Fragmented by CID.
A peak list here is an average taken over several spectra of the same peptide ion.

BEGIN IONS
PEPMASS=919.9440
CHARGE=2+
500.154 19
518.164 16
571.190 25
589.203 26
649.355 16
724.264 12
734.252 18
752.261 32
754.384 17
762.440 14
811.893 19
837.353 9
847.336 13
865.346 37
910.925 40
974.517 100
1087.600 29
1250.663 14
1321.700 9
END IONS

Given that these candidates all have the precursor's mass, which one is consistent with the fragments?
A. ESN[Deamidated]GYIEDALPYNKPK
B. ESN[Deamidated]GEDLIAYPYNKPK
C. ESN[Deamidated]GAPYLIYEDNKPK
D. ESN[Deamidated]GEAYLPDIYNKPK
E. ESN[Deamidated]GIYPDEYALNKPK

D = ESN[Deamidated]GEAYLPDIYNKPK. Totals of matched b and y ions: 3 for A, 5 for B, 2 for C, 12 for D and 2 for E.

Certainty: confident, 99%
Fragment matches:
y8: 974.52
precursor-H2O++: 910.93
b8: 865.35
b7: 752.26
y9: 1087.60
b6: 589.20
b6-H2O: 571.19
b5-H2O: 500.15
y14++: 811.89
b7-H2O: 734.25
y13++: 754.38
b5: 518.16
y5: 649.36
y10: 1250.66
y6: 762.44
b8-H2O: 847.34
a7: 724.26
a8: 837.35
y11: 1321.70